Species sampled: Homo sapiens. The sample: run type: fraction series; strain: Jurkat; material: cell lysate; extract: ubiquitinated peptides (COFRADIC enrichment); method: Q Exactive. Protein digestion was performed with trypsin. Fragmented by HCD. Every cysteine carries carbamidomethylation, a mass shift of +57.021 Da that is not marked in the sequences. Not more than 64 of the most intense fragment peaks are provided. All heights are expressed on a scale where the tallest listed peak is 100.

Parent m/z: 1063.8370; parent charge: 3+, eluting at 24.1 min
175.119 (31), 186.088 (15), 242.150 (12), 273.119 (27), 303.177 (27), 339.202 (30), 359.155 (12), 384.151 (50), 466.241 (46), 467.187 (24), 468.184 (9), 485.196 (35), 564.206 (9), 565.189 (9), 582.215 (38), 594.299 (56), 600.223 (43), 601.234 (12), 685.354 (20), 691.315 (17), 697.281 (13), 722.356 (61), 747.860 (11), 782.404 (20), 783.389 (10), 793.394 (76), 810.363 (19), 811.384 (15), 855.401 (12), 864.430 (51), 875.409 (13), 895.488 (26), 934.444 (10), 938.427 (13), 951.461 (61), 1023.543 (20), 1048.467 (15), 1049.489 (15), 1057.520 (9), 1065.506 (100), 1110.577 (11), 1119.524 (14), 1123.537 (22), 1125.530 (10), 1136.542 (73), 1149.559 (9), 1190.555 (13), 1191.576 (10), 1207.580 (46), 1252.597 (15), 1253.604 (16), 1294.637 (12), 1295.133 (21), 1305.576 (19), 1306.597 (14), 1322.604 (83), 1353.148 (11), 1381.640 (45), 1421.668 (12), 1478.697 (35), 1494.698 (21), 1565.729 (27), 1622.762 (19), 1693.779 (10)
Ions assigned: 175.119: y1 +R | 303.177: y2 +Q | 466.241: y3 +Y | 594.299: y4 +Q | 722.356: y5 +Q | 793.394: y6 +A | 864.430: y7 +A | 951.461: y8 +S | 1065.506: y9 +N | 1136.542: y10 +A | 1207.580: y11 +A | 1322.604: y12 +D | 1421.668: y13 +V | 1478.697: y14 +G | 1565.729: y15 +S | 1693.779: y16 +Q | 273.119: b3 +QSG | 1119.524: y10-NH3 | 1190.555: y11-NH3 | 1305.576: y12-NH3 | 384.151: b4-NH3 | 485.196: b5-NH3 | 600.223: b6-NH3 | 697.281: b7-NH3 | 810.363: b8-NH3 | 938.427: b9-NH3 | 186.088: internal-GQ | 242.150: internal-LQ | 339.202: internal-PLQ | 359.155: internal-SGVD
Putative IDs:
1. QSGQTDPLQK[Acetyl]EELQSGVDAANSAAQQYQR, 99%
Molecular formula: C131H209N41O52 | Source protein: Ras GTPase-activating-like protein IQGAP1 (IQGAP1, P46940) | Location: 359-387